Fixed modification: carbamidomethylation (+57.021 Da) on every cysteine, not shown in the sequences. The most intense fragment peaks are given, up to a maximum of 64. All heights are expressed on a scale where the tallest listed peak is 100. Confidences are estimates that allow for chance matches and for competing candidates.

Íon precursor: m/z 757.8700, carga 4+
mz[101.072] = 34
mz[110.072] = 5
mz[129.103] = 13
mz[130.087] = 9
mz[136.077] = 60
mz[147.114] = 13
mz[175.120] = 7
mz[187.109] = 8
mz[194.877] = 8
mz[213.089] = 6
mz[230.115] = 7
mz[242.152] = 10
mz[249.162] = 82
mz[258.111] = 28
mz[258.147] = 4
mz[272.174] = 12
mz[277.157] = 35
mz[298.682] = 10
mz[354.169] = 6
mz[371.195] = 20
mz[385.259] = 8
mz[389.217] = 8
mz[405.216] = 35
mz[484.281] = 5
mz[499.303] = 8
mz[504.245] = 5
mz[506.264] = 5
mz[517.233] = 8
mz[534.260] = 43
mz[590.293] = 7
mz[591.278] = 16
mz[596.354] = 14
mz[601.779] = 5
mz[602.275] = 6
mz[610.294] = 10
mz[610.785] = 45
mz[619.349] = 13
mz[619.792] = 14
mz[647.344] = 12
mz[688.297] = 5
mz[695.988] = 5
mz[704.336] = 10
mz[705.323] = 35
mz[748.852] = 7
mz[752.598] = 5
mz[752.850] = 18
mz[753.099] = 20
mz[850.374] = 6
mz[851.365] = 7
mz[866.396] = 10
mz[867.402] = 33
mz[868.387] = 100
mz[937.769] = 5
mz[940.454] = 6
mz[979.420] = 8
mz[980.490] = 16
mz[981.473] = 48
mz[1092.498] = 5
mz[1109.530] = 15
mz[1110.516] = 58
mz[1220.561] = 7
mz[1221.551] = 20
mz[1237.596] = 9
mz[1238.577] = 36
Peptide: (+42.01)-YEASILTHDSSIRYLQEIYNSNNQK, probability 0.90
Modifications: acetylation on the N-terminus | Molecular formula: C132H202N36O46 | Calculated mass: 3027.4574 Da | Error: -2.1 ppm | Protein's organism: Homo sapiens | Residues the ladder does not order: Y1-L15, S21-N22, N23-Q24
Peak assignments:
m/z 101.07: immonium Q
m/z 110.07: immonium H
m/z 129.10: y1-H2O
m/z 130.09: y1-NH3
m/z 136.08: immonium Y
m/z 147.11: y1
m/z 258.15: y2-NH3
m/z 371.20: LQE internal
m/z 389.22: y3
m/z 405.22: YLQ internal
m/z 484.28: LQEI internal
m/z 534.26: YLQE internal
m/z 590.29: y5
m/z 610.29: y10-H2O²⁺
m/z 610.79: y10-NH3²⁺
m/z 704.34: y6
m/z 850.37: y7-NH3
m/z 867.40: y7
m/z 980.49: y8
m/z 1092.50: y9-NH3
m/z 1109.53: y9
m/z 1220.56: y10-NH3
m/z 1237.60: y10

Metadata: The sample comes from Homo sapiens. Conditions of this sample: material: blood plasma; clinical group: obesity; extract: undepleted plasma digest. The sample was digested using trypsin. Dissociation method: HCD.